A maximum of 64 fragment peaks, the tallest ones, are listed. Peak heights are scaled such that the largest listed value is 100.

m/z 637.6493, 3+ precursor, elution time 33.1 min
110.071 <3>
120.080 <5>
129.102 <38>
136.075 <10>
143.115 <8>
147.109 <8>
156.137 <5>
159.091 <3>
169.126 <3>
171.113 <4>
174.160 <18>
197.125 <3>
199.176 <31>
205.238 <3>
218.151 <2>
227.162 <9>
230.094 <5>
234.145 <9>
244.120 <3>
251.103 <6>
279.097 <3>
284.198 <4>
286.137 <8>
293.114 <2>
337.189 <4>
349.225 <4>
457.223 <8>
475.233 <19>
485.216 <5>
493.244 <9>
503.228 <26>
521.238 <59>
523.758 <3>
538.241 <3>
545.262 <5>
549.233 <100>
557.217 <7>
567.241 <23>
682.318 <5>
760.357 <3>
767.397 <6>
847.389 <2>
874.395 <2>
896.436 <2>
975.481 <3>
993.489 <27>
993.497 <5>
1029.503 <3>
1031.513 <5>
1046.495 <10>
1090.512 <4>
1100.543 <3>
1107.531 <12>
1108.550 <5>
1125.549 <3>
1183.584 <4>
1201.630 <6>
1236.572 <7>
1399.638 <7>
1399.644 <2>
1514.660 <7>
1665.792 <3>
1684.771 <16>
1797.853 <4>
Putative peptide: IIGLDYENPEFKEESK, 99%
PTMs: none
Chemical formula: C86H131N19O30
Precursor mass error: -2.5 ppm
Share of listed intensity explained: 28%
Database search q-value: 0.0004
Observed mass: 1909.926 Da
Ion assignments: y2 at 234.145, y6 at 767.397, y7 at 896.436, y8 at 993.489, y9 at 1107.531, y10 at 1236.572, y11 at 1399.638, y12 at 1514.660, y14 at 1684.771, y15 at 1797.853, b3 at 284.198, y1-H2O at 129.102, y8-H2O at 975.481, y9-NH3 at 1090.512, y9-H2O++ at 545.262, internal GLD at 286.137, internal PEFKEE at 760.357, imm. F at 120.080, imm. Y at 136.075

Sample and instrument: The digesting enzyme was trypsin.